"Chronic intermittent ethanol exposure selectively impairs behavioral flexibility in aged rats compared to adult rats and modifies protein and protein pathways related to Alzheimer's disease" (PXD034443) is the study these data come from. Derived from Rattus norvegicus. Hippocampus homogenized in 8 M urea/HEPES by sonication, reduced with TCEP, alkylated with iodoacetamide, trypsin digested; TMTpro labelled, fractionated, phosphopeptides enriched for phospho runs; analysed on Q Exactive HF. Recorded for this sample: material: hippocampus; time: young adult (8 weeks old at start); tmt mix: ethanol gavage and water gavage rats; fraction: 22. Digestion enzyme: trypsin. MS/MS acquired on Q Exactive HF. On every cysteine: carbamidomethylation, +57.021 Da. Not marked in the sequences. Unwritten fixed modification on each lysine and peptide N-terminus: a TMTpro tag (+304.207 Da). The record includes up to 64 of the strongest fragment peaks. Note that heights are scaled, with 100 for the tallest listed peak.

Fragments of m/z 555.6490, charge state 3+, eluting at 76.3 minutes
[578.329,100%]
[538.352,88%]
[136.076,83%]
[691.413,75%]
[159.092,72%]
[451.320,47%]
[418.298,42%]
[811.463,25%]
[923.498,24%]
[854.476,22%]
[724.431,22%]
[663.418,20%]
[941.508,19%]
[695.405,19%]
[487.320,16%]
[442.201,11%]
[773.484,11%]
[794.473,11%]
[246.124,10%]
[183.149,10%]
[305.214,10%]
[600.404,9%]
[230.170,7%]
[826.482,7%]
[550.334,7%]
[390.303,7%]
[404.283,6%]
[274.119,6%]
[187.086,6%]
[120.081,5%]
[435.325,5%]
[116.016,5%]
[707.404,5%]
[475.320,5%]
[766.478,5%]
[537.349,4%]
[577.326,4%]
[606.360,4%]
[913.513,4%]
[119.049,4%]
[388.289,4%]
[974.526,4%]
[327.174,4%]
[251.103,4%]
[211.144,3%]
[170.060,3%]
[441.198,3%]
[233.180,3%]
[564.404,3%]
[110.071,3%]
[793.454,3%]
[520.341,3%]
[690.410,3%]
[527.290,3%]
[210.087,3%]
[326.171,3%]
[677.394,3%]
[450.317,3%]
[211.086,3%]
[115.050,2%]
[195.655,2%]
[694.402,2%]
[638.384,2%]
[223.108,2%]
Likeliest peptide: ICIYSWSK
Chance of being right: 99%
Elemental formula: C65[13C]14H123N13[15N]4O19S | Calculated monoisotopic mass: 1663.9253 Da | Error: -0.1 ppm | Share of listed intensity explained: 78% | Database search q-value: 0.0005 | Neutral mass: 1663.925 Da
Labelled peaks: b2+ at 578.329 | y2+ at 538.352 | Imm-Y at 136.076 | b3+ at 691.413 | Imm-W at 159.092 | y1+ at 451.320 | b1+ at 418.298 | y4+ at 811.463 | b5-H2O+ at 923.498 | b4+ at 854.476 | y3+ at 724.431 | a3+ at 663.418 | b5+ at 941.508 | internal SW-CO at 246.124 | intact tag at 305.214 | a4+ at 826.482 | a2+ at 550.334 | a1+ at 390.303 | internal SW at 274.119 | y3-NH3+ at 707.404 | a5+ at 913.513 | y5+ at 974.526 | internal YS at 251.103 | y4-H2O+ at 793.454 | y2-H2O+ at 520.341 | internal YS-CO at 223.108